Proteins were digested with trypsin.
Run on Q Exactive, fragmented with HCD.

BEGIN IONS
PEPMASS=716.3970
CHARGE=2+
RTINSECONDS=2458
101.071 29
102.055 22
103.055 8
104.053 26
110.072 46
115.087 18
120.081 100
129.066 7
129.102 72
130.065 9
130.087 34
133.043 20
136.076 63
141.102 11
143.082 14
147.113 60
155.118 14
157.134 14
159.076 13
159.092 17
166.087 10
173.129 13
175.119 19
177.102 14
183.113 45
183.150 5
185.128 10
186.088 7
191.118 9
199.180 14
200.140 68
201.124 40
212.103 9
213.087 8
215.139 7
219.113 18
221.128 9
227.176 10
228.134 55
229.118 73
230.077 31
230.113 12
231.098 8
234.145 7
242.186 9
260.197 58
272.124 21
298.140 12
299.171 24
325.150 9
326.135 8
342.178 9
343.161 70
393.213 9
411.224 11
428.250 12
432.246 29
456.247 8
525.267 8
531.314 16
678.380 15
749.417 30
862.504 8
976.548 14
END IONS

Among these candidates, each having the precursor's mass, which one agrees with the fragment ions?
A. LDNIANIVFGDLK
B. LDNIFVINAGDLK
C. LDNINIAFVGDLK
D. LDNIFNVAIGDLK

C = LDNINIAFVGDLK. Matching b and y ions: 8 for A, 7 for B, 11 for C and 7 for D.

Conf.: very high
Annotated peaks:
147.113 y1
260.197 y2
432.246 y4
531.314 y5
678.380 y6
749.417 y7
862.504 y8
976.548 y9
229.118 b2
343.161 b3
456.247 b4
129.102 y1-H2O
130.087 y1-NH3
242.186 y2-H2O
325.150 b3-H2O
326.135 b3-NH3
201.124 a2
428.250 a4
272.124 internal VGD
299.171 internal NIA
342.178 internal NIN
120.081 imm. F